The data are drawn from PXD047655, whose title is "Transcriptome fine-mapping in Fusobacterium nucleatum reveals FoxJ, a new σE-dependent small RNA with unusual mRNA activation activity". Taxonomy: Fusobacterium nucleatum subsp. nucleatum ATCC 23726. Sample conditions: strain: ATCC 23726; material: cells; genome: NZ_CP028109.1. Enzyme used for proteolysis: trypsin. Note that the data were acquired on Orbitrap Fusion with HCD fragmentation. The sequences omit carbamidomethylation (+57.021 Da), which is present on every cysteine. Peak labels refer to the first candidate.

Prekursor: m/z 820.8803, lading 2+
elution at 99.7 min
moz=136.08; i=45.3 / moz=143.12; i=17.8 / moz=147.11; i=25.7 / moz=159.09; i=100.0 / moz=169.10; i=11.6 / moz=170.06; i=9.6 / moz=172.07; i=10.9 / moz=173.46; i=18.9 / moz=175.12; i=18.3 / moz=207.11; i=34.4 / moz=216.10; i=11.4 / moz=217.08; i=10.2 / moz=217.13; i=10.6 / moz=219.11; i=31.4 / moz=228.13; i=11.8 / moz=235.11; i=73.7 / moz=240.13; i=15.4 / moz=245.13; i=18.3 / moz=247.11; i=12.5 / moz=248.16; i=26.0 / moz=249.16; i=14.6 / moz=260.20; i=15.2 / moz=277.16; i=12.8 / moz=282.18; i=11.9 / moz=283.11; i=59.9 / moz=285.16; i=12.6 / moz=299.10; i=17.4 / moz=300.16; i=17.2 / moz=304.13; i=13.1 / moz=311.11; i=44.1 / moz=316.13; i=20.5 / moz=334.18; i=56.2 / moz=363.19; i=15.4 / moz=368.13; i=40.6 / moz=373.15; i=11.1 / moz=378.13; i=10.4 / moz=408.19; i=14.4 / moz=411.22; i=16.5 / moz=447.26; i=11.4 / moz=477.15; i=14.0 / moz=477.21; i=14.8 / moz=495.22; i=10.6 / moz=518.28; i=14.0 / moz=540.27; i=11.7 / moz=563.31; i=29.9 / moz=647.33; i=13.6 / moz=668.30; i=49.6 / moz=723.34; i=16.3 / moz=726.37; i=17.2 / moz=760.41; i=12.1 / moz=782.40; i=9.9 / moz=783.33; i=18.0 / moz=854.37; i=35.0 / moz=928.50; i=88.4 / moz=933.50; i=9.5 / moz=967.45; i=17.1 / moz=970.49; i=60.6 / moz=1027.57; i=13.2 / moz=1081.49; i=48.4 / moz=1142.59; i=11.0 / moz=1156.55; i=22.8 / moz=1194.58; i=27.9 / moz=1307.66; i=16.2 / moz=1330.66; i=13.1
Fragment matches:
y1: 147.11
y2: 260.20
y4: 518.28
y5: 647.33
y6: 760.41
y8: 928.50
y9: 1027.57
y10: 1142.59
y12: 1330.66
b2: 311.11
b3: 368.13
b2-CH4SO: 247.11
b3-CH4SO: 304.13
a2: 283.11
int. PAL: 282.18
int. PALE: 411.22
int. PALEE: 540.27
immonium Y: 136.08
Match: M(ox)YGMDVPALEEELK, almost certain, 99%
PTMs: oxidation on M1 | Bonds covered: 10 of 13 | Protein match: Trigger factor (tig, Q8R5Z2) | Measured neutral mass: 1639.746 Da
Further peaks fit a co-eluting peptide: GIWEGEPFYSIDTK (2+, m/z 821.39): y2 248.16, y3 363.19, y5 563.31, y6 726.37, y8 970.49, y10 1156.55